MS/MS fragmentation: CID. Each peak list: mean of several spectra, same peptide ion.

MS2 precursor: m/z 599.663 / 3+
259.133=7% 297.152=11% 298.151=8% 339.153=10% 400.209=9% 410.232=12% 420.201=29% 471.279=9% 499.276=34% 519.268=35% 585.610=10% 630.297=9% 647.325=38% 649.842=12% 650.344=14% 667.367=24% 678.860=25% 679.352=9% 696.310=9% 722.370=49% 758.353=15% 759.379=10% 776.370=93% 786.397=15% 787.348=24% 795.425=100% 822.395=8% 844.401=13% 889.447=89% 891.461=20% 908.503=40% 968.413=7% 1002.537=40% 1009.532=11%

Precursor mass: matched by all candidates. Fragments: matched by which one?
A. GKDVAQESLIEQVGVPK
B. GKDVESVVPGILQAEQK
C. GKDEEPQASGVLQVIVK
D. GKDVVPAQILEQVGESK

Answer: D (GKDVVPAQILEQVGESK). For the b and y ions, the match counts are 2 for A, 1 for B, 0 for C and 12 for D.

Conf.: secure, 99%
Identified fragments:
| m/z | ion |
|---|---|
| 297.15 | PAQ internal |
| 400.21 | b4 |
| 410.23 | PAQI internal |
| 420.20 | y4 |
| 471.28 | a5 |
| 499.28 | b5 |
| 519.27 | y5 |
| 630.30 | y6-NH3 |
| 647.33 | y6 |
| 649.84 | y12++ |
| 650.34 | b7-NH3 |
| 667.37 | b7 |
| 758.35 | y7-H2O |
| 776.37 | y7 |
| 795.43 | b8 |
| 889.45 | y8 |
| 908.50 | b9 |
| 1002.54 | y9 |